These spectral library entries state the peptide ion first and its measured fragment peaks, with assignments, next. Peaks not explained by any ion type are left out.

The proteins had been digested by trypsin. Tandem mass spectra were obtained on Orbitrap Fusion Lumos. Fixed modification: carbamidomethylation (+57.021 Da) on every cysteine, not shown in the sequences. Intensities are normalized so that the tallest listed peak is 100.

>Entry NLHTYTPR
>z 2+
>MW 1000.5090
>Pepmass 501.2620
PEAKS
110.071   33% = imm(H)
136.076   9% = imm(Y)
175.119   11% = y1
200.139   25% = a2
239.114   8% = HT internal
251.150   5% = LH internal
255.145   14% = y2-NH3
272.172   13% = y2
347.183   10% = b3-H2O
348.168   4% = b3-NH3
373.219   5% = y3
492.256   6% = prec-H2O++
503.222   4% = HTYT internal
536.283   29% = y4
619.320   5% = y5-H2O
637.331   91% = y5
712.343   6% = b6-H2O
756.379   77% = y6-H2O
757.370   5% = y6-NH3
774.389   100% = y6
869.458   9% = y7-H2O
END
Confidence: 0.99